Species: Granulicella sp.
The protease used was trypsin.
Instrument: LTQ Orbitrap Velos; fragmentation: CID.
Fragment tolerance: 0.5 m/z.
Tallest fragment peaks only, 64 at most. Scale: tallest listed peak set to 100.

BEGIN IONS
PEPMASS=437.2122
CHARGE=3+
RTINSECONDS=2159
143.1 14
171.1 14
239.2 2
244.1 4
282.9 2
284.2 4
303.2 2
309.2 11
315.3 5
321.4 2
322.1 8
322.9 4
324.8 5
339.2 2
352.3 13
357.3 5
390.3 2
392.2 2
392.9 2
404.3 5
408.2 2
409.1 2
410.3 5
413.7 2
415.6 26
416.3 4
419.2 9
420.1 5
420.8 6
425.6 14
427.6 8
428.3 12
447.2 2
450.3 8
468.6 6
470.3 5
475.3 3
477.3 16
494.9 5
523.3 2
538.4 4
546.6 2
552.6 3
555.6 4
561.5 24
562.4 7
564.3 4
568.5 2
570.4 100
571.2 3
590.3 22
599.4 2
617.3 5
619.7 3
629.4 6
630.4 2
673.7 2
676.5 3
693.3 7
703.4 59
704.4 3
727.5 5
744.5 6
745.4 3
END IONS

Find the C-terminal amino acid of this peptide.
The residue is arginine (R).

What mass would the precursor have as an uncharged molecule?
Using (m/z − 1.00728) × 3, the mass is 1308.615 Da.

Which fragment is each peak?
y2 (322.1), y3 (450.3), y4 (564.3), y5 (693.3), y6++ (420.8), y7++ (477.3), y9++ (570.4), b2 (171.1), b5 (470.3), b6 (617.3), b6++ (309.2), a2 (143.1)

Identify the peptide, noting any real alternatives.
AVGELM[Oxidation]ENQFR
ID confidence: 0.99

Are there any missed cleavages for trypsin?
No site was missed.